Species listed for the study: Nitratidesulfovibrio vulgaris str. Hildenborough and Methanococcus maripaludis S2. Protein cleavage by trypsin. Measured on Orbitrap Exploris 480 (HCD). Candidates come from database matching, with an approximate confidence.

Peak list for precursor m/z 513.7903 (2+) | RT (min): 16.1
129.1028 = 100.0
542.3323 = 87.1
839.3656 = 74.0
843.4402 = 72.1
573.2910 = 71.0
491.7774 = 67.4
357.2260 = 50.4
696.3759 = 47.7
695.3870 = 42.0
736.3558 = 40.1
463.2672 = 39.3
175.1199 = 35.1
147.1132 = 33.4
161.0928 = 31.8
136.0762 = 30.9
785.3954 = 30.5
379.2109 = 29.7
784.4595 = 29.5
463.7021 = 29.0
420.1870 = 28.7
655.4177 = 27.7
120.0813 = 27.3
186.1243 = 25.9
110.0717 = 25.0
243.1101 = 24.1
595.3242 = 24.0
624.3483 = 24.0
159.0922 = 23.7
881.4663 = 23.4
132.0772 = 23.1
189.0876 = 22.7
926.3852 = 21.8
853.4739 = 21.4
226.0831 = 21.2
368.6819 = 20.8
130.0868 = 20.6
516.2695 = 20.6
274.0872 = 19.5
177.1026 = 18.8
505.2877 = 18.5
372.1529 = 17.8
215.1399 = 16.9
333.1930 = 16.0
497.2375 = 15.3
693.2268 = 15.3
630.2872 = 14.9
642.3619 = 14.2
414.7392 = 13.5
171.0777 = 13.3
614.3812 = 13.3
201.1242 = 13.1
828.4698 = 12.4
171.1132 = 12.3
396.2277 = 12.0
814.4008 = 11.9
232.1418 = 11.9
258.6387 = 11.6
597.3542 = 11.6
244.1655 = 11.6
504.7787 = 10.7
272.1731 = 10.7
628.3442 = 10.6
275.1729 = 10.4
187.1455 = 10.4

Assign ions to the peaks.
147.11 y1; 275.17 y2; 542.33 y5; 655.42 y6; 784.46 y7; 243.11 b2; 372.15 b3; 129.10 y1-H2O; 130.09 y1-NH3; 226.08 b2-NH3; 504.78 precursor-H2O++

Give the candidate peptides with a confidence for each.
NQELPGIQK
Probability correct: 90%
Probably co-isolated: GKFTGYSLR/2 at m/z 514.78, with 175.12 y1; 186.12 b2; 333.19 b3; 595.32 y5; 696.38 y6; 843.44 y7